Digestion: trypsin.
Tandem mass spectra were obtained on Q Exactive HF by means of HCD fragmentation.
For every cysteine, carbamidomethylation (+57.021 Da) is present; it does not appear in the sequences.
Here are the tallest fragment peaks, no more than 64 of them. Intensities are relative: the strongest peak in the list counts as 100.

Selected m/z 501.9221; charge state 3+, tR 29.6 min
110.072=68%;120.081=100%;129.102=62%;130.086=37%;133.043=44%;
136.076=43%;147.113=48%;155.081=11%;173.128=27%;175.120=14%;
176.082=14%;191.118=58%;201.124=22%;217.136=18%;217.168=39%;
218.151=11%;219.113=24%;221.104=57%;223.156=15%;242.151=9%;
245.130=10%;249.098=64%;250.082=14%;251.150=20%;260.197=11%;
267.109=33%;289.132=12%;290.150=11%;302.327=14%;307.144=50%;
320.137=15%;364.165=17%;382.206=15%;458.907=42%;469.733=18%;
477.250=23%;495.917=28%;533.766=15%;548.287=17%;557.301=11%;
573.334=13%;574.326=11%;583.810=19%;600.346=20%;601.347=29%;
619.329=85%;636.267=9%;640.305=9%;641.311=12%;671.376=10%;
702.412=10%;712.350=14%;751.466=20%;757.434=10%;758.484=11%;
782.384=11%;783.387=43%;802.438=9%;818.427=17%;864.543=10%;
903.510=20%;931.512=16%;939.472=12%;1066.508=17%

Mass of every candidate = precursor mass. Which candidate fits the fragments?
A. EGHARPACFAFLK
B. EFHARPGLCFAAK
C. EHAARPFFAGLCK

(C)

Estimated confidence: 0.99
Fragment annotation:
y1: 147.113
y2: 307.144
y4: 477.250
y5: 548.287
y8: 939.472
y10++: 583.810
y11++: 619.329
y12+++: 458.907
b2: 267.109
y1-H2O: 129.102
y1-NH3: 130.086
y2-H2O: 289.132
b2-H2O: 249.098
b3-H2O: 320.137
b8-H2O++: 469.733
b10-H2O++: 533.766
p-H2O+++: 495.917
int(FA-CO): 191.118
int(FA): 219.113
int(AGL): 242.151
int(PF): 245.130
imm(H): 110.072
imm(F): 120.081
imm(C(cam)): 133.043